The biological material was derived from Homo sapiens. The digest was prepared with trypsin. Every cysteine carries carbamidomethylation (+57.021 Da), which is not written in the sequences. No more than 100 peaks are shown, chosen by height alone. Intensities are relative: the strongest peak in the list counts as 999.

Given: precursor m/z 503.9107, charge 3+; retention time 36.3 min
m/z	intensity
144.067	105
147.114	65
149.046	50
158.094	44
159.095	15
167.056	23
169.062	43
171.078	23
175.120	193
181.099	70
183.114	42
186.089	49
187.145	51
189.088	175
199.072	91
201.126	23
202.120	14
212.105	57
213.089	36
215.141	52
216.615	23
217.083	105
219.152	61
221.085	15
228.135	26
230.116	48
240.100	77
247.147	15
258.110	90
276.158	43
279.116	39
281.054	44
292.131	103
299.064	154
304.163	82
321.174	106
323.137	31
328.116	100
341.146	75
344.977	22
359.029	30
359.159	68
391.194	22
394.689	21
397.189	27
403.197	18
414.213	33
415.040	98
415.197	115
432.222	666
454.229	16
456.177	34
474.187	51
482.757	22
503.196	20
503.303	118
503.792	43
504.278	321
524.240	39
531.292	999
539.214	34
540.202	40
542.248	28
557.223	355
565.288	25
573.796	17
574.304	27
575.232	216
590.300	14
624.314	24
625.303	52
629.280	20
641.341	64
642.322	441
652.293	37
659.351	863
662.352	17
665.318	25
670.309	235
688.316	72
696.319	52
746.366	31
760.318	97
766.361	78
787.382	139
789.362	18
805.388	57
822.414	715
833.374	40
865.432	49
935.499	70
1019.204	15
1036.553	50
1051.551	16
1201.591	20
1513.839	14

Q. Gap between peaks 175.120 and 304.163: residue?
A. With a residue mass of 129.043, glutamate (E) matches the gap of 129.043.

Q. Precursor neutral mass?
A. It comes to 1508.710 Da, via (m/z − 1.00728) × 3.

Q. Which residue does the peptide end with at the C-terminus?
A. R, that is, arginine.

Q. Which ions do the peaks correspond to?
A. 175.120 is y1 +R, 304.163 is y2 +E, 432.222 is y3 +Q, 216.615 is y3(2+), 531.292 is y4 +V, 659.351 is y5 +Q, 822.414 is y6 +Y, 935.499 is y7 +L, 1036.553 is y8 +T, 217.083 is b2 +DT, 474.187 is b4 +EQ, 575.232 is b5 +T, 688.316 is b6 +L, 158.094 is y1-NH3, 414.213 is y3-H2O, 415.197 is y3-NH3, 641.341 is y5-H2O, 642.322 is y5-NH3, 321.174 is y5-H2O(2+), 805.388 is y6-NH3, 403.197 is y6-NH3(2+), 199.072 is b2-H2O, 328.116 is b3-H2O, 456.177 is b4-H2O, 557.223 is b5-H2O, 670.309 is b6-H2O, 833.374 is b7-H2O, 189.088 is a2, 187.145 is int(TL-CO), 202.120 is int(QT-CO), 212.105 is int(QT-H2O), 215.141 is int(TL), 228.135 is int(QV), 230.116 is int(QT), 240.100 is int(EQ-H2O), 258.110 is int(EQ), 292.131 is int(YQ), 341.146 is int(TEQ-H2O), 359.159 is int(TEQ)

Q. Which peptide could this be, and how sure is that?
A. DTEQTLYQVQER
Probability correct: 99%